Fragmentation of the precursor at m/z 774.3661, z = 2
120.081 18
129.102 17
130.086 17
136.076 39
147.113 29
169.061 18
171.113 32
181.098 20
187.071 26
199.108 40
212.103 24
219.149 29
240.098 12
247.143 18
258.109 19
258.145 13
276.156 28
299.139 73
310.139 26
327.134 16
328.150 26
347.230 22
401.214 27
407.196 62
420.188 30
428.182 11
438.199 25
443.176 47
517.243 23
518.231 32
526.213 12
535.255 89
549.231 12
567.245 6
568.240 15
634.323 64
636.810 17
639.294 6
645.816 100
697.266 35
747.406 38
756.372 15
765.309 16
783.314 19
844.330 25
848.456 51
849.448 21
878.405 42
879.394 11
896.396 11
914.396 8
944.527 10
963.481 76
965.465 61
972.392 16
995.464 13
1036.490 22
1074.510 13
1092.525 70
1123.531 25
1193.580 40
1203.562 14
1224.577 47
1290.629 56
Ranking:
1. EGAPTEDTLVQMEK (99%)
Formula: C64H106N16O26S
Error: -0.5 ppm
Share of listed intensity explained: 63%
Bonds covered: 12 of 13
Protein match: Folliculin (FLCN, Q8NFG4)
Residues: 275-288
Measured neutral mass: 1546.718 Da
Residues the ladder does not order: E1-G2
Peak annotations: {"147.113": "y1", "276.156": "y2", "407.196": "y3", "535.255": "y4", "634.323": "y5", "747.406": "y6", "848.456": "y7", "963.481": "y8", "1092.525": "y9", "1193.580": "y10", "1290.629": "y11", "645.816": "y11++", "187.071": "b2", "258.109": "b3", "129.102": "y1-H2O", "130.086": "y1-NH3", "258.145": "y2-H2O", "517.243": "y4-H2O", "518.231": "y4-NH3", "1074.510": "y9-H2O", "636.810": "y11-H2O++", "169.061": "b2-H2O", "240.098": "b3-H2O", "438.199": "b5-H2O", "567.245": "b6-H2O", "783.314": "b8-H2O", "896.396": "b9-H2O", "995.464": "b10-H2O", "1123.531": "b11-H2O", "171.113": "int. PT-CO", "181.098": "int. PT-H2O", "199.108": "int. PT", "310.139": "int. PTE-H2O", "328.150": "int. PTE", "443.176": "int. PTED"}

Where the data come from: Sample origin: Homo sapiens. How were the ions fragmented? By HCD.